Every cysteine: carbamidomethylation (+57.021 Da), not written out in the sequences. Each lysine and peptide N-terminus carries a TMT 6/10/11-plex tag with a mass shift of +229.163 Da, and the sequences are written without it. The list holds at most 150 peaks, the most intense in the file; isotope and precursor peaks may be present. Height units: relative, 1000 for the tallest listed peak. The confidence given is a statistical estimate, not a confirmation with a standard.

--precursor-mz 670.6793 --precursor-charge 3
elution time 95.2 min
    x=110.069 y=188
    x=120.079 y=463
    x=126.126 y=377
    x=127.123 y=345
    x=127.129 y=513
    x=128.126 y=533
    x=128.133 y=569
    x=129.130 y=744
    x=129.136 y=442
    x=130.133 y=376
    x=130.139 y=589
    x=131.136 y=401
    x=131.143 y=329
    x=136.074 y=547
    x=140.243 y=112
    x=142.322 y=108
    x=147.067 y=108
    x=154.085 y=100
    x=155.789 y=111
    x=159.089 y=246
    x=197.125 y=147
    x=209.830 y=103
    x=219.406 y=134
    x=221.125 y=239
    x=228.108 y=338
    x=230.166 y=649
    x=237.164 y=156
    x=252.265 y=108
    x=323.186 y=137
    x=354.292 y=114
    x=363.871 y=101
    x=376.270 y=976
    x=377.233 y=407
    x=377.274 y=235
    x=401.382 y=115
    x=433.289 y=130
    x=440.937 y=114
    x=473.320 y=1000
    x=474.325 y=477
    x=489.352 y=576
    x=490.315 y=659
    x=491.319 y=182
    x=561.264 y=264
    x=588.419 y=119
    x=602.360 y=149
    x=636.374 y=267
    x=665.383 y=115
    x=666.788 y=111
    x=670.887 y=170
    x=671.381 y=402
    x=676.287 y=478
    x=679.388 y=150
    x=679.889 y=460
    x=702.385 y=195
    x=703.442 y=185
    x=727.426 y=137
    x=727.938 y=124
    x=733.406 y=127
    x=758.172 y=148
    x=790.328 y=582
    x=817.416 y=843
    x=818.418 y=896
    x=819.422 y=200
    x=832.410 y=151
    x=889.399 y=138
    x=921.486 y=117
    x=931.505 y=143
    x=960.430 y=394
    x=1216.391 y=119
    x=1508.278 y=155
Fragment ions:
376.270,y1 +K
473.320,y2 +P
237.164,y2++
602.360,y3 +E
832.410,y5 +DD
377.233,b1 +F
490.315,b2 +I
702.385,b4 +PD
817.416,b5 +D
120.079,F immonium
230.166,whole tag
126.126,reporter ion
127.123,reporter ion
127.129,reporter ion
128.126,reporter ion
128.133,reporter ion
129.130,reporter ion
129.136,reporter ion
130.133,reporter ion
130.139,reporter ion
131.136,reporter ion
131.143,reporter ion
377.274,y1 13C
474.325,y2 13C
491.319,b2 13C
Peptide: FIPDDITFDDEPK
Match probability: 99%
Alternatives: nothing close
Bond coverage: 8 of 12
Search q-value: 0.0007
Source protein: ESF1 homolog (Esf1, Q3V1V3)
Position in protein: 463-475
Observed mass: 2009.016 Da

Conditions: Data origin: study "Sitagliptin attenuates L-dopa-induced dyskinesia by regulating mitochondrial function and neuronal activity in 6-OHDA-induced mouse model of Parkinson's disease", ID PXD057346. Sample from Mus musculus. The study tests whether sitagliptin, an antidiabetic drug, reduces L-dopa-induced dyskinesia in a mouse model of Parkinson's disease made by unilateral 6-OHDA lesion. Lesioned mice received L-dopa with vehicle or with sitagliptin for 11 days, and striatal proteomes were compared by TMT 11-plex labelling with high-pH fractionation. Conditions of this sample: run type: fraction series; material: striatum; mixed conditions: vehicle + L-dopa and sitagliptin + L-dopa; fraction: fraction 11. The proteins were cleaved with trypsin. MS/MS on Orbitrap Exploris 240, fragmentation by HCD.